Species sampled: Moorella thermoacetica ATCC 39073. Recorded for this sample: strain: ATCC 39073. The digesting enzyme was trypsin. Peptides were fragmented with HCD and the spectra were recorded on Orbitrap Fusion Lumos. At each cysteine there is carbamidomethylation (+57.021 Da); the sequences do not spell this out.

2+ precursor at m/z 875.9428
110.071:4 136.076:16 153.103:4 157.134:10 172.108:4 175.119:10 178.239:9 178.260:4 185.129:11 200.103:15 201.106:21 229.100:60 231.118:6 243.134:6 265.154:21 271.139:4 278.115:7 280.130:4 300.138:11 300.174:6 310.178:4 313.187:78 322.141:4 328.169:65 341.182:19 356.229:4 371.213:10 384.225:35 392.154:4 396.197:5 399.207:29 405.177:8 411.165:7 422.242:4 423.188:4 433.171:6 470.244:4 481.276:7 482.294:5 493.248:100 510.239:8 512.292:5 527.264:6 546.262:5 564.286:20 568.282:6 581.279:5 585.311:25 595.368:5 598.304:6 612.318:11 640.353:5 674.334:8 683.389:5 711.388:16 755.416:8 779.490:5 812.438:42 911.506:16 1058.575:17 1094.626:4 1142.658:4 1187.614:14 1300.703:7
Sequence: ETGYLEFVGGLPGGAQR
Confidence: 0.99
Next best: none
Monoisotopic mass: 1749.8686 Da | Error: +1.4 ppm | Intensity explained: 19% | Bonds covered: 8 of 16 | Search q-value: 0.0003 | Order not fixed by the main ion series: E1-Y4, G10-L11, P12-Q16
Labelled peaks:
110.071 4 none
136.076 16 imm(Y)
153.103 4 none
157.134 10 none
172.108 4 none
175.119 10 y1
178.239 9 none
178.260 4 none
185.129 11 none
200.103 15 none
201.106 21 none
229.100 60 none
231.118 6 none
243.134 6 none
265.154 21 none
271.139 4 none
278.115 7 none
280.130 4 none
300.138 11 none
300.174 6 none
310.178 4 none
313.187 78 none
322.141 4 none
328.169 65 none
341.182 19 none
356.229 4 none
371.213 10 none
384.225 35 none
392.154 4 none
396.197 5 none
399.207 29 none
405.177 8 none
411.165 7 none
422.242 4 none
423.188 4 none
433.171 6 b4-H2O
470.244 4 none
481.276 7 none
482.294 5 none
493.248 100 none
510.239 8 none
512.292 5 none
527.264 6 none
546.262 5 b5-H2O
564.286 20 none
568.282 6 y6-NH3
581.279 5 none
585.311 25 y6
595.368 5 none
598.304 6 none
612.318 11 none
640.353 5 none
674.334 8 none
683.389 5 none
711.388 16 none
755.416 8 y8
779.490 5 none
812.438 42 y9
911.506 16 y10
1058.575 17 y11
1094.626 4 none
1142.658 4 none
1187.614 14 y12
1300.703 7 y13